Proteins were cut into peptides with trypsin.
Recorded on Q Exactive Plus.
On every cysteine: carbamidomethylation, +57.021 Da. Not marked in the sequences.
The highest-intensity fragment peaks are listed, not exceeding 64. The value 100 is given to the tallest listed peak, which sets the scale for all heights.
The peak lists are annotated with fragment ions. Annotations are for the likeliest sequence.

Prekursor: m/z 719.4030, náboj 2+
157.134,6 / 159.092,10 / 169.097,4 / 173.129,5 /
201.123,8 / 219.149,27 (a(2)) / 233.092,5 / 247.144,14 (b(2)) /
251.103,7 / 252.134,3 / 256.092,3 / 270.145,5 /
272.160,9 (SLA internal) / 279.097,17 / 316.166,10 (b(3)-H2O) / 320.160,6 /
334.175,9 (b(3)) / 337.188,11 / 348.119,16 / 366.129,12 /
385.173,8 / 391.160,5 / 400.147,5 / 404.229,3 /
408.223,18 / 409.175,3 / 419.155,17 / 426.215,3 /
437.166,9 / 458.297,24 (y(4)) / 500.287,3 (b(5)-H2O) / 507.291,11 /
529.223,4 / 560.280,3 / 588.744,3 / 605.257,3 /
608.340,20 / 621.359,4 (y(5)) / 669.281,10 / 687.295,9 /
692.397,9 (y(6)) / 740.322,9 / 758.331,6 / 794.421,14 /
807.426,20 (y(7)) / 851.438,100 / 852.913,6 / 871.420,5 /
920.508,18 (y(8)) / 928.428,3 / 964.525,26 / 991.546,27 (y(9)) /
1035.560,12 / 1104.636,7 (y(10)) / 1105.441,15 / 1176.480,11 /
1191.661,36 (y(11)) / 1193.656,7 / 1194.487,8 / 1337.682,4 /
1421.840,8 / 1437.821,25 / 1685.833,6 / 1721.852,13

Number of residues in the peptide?
13 residues.

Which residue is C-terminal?
Lysine, K.

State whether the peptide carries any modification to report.
No, none to report.

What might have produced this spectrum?
FVSLAIDAYPLTK (0.99)